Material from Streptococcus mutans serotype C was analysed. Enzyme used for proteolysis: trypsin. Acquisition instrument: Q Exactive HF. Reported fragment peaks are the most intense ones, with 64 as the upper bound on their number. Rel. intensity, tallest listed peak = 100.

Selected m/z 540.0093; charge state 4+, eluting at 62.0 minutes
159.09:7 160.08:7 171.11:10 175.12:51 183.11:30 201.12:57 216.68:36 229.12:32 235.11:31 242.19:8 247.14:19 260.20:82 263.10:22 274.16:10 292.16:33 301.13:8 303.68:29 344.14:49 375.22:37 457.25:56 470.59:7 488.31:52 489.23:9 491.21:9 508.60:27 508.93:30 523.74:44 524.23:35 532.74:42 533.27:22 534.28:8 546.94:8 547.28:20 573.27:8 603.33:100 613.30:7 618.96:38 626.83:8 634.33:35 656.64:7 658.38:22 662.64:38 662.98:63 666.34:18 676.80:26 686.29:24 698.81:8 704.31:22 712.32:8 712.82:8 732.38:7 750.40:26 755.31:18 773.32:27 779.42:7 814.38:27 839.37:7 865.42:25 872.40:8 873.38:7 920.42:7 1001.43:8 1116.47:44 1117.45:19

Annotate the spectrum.
260.20 = y2, 375.22 = y3, 488.31 = y4, 603.33 = y5, 750.40 = y6, 865.42 = y7, 547.28 = y9++, 292.16 = b2, 814.38 = b7, 489.23 = b8++, 532.74 = b9++, 704.31 = b12++, 242.19 = y2-H2O, 732.38 = y6-H2O, 274.16 = b2-H2O, 573.27 = b5-NH3, 523.74 = b9-H2O++, 524.23 = b9-NH3++, 344.14 = int(VED), 491.21 = int(VEDF), 686.29 = int(PNSSHY)

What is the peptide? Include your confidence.
* KYPNSSHYSVEDFDLDIK | 99%

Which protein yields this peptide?
Multiple sugar-binding transport ATP-binding protein MsmK (msmK, Q00752), residues 12 to 29.